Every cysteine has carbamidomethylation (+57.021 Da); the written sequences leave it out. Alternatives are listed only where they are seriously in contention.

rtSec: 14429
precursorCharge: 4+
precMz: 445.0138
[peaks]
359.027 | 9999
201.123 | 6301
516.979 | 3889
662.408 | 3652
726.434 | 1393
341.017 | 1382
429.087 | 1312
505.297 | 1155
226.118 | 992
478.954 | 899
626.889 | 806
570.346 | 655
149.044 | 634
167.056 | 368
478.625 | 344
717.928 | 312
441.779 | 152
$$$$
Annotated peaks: a2 201.123 | internal PQ 226.118 | y7(2+) 441.779 | y13(3+) 516.979 | y9(2+) 570.346 | y10(2+) 626.889 | y11(2+) 662.408 | y12-NH3(2+) 717.928 | y12(2+) 726.434
Top candidate: DLPQALKEVLERIPR
Estimated confidence: very likely
Alternatives: none in contention
Mods: none; Formula: C79H137N23O23; Theoretical neutral mass: 1776.0258 Da; Matched intensity: 53%; Cleavages seen: 6 of 14; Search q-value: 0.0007; Protein: Citrate synthase (prpC, Q88KF5); Protein positions: 78-92; Residues whose order the peaks leave open: D1-L2, K7-E8, V9-R15

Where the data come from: This sample is of Pseudomonas putida KT2440 origin. The sample: strain: PaW85 (KT2440 isogenic); material: whole cells; genotype: wild type; medium: M9 glucose + casamino acids; time: mid-log phase. enzyme=trypsin. Instrument used: LTQ Orbitrap XL.